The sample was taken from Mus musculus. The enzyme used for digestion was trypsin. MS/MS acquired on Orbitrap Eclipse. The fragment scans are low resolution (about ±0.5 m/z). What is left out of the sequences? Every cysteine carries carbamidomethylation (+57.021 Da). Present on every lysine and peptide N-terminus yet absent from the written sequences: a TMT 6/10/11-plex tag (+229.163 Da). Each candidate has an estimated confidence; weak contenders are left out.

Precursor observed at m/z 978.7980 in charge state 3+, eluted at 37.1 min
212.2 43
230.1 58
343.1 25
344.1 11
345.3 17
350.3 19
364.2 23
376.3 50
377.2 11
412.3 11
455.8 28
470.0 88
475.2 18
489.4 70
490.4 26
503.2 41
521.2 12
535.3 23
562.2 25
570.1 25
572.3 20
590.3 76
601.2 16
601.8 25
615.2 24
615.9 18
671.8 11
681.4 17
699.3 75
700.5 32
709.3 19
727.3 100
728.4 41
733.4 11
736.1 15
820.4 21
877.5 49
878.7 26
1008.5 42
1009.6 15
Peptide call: DGTSHPNMCLQNDNLMGSEDLK, 0.99
Mods: only the fixed ones | Chemical formula: C114[13C]8H198N32[15N]2O43S3 | Precursor mass error: -0.1 ppm | Bonds covered: 15 of 21 | Protein: Pyrethroid hydrolase Ces2e (Ces2e, Q8BK48) | Residues the ladder does not order: G2-T3, P6-N7, N12-L15, E19-D20
Peak identities: 727.3 b(5); 470.0 b(7)++; 590.3 b(4); 699.3 a(5); 489.4 y(2); 376.3 y(1); 877.5 y(6); 1008.5 y(7); 728.4 b(5) isotope; 503.2 b(3); 490.4 y(2) isotope; 562.2 a(4); 615.2 b(9)++; 364.2 b(5)++; 535.3 b(8)++; 820.4 y(5); 572.3 b(4)-H2O; 709.3 b(5)-H2O; 475.2 a(3); 345.3 b(1); 1009.6 y(7) isotope; 736.1 b(11)++; 733.4 y(4); 377.2 y(1) isotope; 671.8 b(10)++